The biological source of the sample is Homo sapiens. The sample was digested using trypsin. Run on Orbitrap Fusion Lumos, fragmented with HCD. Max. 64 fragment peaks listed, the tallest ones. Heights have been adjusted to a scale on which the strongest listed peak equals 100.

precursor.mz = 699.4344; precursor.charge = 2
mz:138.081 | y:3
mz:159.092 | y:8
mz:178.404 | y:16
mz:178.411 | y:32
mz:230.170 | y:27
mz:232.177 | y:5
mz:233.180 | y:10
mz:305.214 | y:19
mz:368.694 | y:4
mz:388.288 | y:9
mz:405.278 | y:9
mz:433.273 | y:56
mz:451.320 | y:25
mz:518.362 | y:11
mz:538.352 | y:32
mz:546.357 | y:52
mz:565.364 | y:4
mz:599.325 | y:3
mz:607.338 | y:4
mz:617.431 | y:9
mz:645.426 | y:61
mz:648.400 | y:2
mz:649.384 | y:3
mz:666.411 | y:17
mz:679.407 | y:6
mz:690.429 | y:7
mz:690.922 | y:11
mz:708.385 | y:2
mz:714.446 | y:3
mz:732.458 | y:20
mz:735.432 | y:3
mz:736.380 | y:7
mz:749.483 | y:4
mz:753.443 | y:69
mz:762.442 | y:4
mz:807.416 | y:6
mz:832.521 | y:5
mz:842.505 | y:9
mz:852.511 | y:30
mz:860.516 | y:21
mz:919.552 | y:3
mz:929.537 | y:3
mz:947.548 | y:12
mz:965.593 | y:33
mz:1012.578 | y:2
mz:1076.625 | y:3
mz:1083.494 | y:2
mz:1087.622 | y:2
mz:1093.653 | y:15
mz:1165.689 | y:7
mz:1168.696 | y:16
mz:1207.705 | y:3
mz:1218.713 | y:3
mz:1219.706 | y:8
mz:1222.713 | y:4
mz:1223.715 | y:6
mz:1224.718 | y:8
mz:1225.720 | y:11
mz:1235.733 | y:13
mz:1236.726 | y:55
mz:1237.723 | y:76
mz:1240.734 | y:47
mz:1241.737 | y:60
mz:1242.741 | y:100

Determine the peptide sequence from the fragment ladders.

The precursor has m/z 699.4344 and charge 2+, which gives a neutral mass of 1396.854 Da.

y series, read from the C-terminus, starting from water plus a proton (19.018):
y1 451.320: +432.302 = K(+304.21)
y2 538.352: +87.032 = S
y3 666.411: +128.059 = Q
y4 753.443: +87.032 = S
y5 852.511: +99.068 = V
y6 965.593: +113.082 = L/I
Interval from the last y ion to the full peptide (MH+): 432.27 = Q with the terminal +304.21

b fragments, read from the N-terminus, starting with one proton (1.007):
b1 433.273: +432.266 = Q with the terminal +304.21
b2 546.357: +113.084 = L/I
b3 645.426: +99.069 = V
b4 732.458: +87.032 = S
b5 860.516: +128.058 = Q
b6 947.548: +87.032 = S
Gap between the last b ion and the whole peptide (MH+, less water): 432.30 = K(+304.21)

Matched to [TMTpro]-QLVSQSK[TMTpro], 1396.854 Da calc. The masses do not tell L from I, so that choice is not read from the ladders.

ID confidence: confident, 99%
Annotated peaks: 305.214 intact tag, 405.278 a1, 433.273 b1, 451.320 y1, 518.362 a2, 538.352 y2, 546.357 b2, 617.431 a3, 645.426 b3, 648.400 y3-H2O, 649.384 y3-NH3, 666.411 y3, 690.429 precursor-H2O^2, 690.922 precursor-NH3^2, 714.446 b4-H2O, 732.458 b4, 735.432 y4-H2O, 753.443 y4, 832.521 a5, 842.505 b5-H2O, 852.511 y5, 860.516 b5, 919.552 a6, 929.537 b6-H2O, 947.548 b6, 965.593 y6